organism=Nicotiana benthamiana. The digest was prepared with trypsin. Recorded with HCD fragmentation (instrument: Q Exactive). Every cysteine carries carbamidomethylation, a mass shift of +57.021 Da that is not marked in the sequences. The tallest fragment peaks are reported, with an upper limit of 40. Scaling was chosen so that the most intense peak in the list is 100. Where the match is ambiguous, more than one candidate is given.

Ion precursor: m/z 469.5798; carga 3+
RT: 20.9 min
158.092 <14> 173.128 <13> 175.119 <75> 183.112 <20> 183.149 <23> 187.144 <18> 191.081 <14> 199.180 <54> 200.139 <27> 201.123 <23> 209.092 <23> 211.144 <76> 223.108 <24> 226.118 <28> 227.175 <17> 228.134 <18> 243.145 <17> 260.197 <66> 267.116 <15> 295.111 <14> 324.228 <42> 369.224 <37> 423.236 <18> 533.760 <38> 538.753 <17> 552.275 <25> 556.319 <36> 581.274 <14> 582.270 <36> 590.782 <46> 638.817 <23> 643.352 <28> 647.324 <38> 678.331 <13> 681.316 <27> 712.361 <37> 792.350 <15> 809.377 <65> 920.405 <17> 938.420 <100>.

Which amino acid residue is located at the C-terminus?
Arginine, R.

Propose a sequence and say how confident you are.
  ILNKEQEETFR (confident)

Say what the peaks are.
- y7+, 938.420
- y1+, 175.119
- y6+, 809.377
- a2+, 199.180
- y9++, 590.782
- y10++, 647.324
- y8++, 533.760
- y9-NH3++, 582.270
- y5+, 681.316
- int LN-CO, 200.139
- y4+, 552.275
- y3+, 423.236
- int LN, 228.134
- b2+, 227.175
- int NK, 243.145
- y7-H2O+, 920.405
- y6-NH3+, 792.350
- y1-NH3+, 158.092

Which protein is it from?
Uncharacterized protein LOC107794871 (LOC107794871, A0A1S4A8J0, Nicotiana tabacum), residues 44 to 54.

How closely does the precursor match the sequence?
A theoretical m/z of 469.5807 puts the error at -1.8 ppm.